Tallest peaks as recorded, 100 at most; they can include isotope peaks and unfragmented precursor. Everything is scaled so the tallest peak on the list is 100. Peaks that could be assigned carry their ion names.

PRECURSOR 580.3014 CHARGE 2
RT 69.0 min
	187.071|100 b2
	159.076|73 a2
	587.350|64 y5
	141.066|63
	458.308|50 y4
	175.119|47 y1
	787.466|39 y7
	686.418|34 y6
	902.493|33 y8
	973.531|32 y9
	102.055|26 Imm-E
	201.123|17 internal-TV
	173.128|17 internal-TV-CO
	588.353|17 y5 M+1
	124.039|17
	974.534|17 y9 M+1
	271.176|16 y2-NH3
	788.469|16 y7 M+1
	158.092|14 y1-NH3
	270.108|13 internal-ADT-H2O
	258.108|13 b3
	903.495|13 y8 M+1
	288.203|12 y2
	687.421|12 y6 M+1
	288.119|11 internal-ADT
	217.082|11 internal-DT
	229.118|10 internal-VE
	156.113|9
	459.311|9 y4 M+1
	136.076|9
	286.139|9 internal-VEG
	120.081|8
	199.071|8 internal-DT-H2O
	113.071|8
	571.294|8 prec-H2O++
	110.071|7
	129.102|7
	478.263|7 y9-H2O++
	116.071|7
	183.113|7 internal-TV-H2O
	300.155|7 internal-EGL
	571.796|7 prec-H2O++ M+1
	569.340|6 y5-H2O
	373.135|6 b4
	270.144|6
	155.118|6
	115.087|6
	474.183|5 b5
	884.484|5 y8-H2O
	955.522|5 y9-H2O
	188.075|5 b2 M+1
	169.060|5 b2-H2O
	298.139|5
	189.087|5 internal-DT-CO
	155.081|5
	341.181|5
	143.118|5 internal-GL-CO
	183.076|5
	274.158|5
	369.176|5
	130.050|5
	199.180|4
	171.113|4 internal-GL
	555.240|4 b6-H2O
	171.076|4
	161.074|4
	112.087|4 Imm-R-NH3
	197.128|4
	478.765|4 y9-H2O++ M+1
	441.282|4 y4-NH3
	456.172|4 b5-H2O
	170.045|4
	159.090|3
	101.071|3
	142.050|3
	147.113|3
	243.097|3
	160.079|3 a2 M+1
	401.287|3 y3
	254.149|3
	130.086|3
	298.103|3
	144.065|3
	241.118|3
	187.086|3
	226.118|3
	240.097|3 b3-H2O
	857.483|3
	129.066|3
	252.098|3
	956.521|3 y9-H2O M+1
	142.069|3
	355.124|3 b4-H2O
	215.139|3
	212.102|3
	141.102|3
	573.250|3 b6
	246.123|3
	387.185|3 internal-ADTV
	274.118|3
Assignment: GEADTVEGLLR - 0.99
Mods: none
Molecular formula: C48H82N14O19
Monoisotopic mass: 1158.5881 Da
Share of listed intensity explained: 76%
Cleavages seen: 9 of 10
Protein: Adenosine 5'-monophosphoramidase HINT3 (bma-hint-3, A0A0I9N5X2)
Species: Brugia malayi

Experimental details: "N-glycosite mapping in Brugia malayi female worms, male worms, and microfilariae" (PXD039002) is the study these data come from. The origin of the sample is Brugia malayi. The sample: material: microfilariae; time: microfilariae; treatment: PNGase F deglycosylation in 18O water; extract: total tryptic peptides (no enrichment). The protease used was trypsin. Acquired on Q Exactive with HCD.